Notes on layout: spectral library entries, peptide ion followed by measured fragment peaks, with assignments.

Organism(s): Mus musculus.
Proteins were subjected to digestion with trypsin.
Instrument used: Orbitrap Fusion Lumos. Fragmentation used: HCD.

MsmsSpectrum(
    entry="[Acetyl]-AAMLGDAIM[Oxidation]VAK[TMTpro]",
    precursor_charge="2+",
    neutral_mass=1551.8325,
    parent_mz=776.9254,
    peak_list={102.468: 2, 104.053: (27, "M immonium"), 104.107: 2, 107.768: 2, 110.071: 2, 111.579: 2, 143.174: 3, 149.734: 3, 158.964: 9, 163.095: 3, 178.256: 26, 178.266: 26, 185.092: (20, "b2"), 217.136: 4, 230.170: 6, 240.134: 13, 261.127: (4, "int. IM[Oxidation]"), 281.634: 4, 286.140: (7, "int. LGD"), 288.137: (15, "a3"), 305.214: (4, "whole tag"), 316.133: (100, "b3"), 316.169: (4, "int. AML"), 332.165: (5, "int. AIM[Oxidation]"), 357.177: (9, "int. LGDA"), 388.289: 6, 417.180: (12, "int. MLGD"), 429.217: (46, "b4"), 451.320: (58, "y1"), 486.237: (11, "b5"), 488.217: 15, 522.357: (84, "y2"), 562.682: 4, 601.264: (18, "b6"), 621.425: (33, "y3"), 661.027: 4, 672.304: (23, "b7"), 677.439: 6, 704.463: (46, "y4-CH4SO"), 768.463: (32, "y4"), 785.387: (7, "b8"), 817.549: (17, "y5-CH4SO"), 881.544: (11, "y5"), 888.583: (7, "y6-CH4SO"), 1003.601: 7, 1060.631: (11, "y8-CH4SO"), 1124.631: (9, "y8")}
)
Probability correct: 99%